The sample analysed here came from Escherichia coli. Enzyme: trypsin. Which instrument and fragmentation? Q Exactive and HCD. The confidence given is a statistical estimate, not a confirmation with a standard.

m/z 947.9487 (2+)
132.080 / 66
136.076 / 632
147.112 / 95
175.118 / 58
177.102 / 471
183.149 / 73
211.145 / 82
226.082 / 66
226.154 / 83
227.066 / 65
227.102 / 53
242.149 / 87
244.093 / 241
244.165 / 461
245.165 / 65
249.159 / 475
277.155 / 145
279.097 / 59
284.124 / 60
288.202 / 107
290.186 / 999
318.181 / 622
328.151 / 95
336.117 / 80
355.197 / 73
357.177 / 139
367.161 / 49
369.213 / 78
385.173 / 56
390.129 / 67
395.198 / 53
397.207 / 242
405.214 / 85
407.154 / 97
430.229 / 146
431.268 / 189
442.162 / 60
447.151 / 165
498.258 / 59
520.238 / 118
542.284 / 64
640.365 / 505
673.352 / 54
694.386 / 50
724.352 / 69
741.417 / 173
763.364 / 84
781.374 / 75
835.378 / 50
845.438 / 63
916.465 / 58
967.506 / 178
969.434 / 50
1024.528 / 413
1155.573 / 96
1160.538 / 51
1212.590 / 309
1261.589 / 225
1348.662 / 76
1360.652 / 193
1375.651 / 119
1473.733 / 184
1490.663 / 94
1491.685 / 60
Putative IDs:
1. YLQDYGMGPETPLGEPK [99%]
Modified residues: none; Formula: C85H127N19O28S; Share of listed intensity explained: 54%; Backbone bonds with an ion: 12 of 16; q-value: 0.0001; From protein: Fumarate reductase flavoprotein subunit (frdA, P00363); Position in protein: 263-279; Observed mass: 1893.883 Da; Stretches of unproven order: Y1-L2, P9-E10, P12-L13, G14-E15
Fragment ions: immonium Y 136.076; y1 147.112; int. PL-CO 183.149; int. PL 211.145; y2-H2O 226.154; int. PE 227.102; int. LQ 242.149; int. QD 244.093; y2 244.165; a2 249.159; b2 277.155; int. DY 279.097; int. GPE 284.124; int. PET 328.151; int. DYG 336.117; y3-H2O 355.197; int. LQD 357.177; int. TPLG 369.213; int. GPET 385.173; int. PLGE 397.207; b3 405.214; int. QDY 407.154; y4 430.229; b4 520.238; y6 640.365; y7 741.417; y9 967.506; y10 1024.528; y11 1155.573; y12 1212.590; y13 1375.651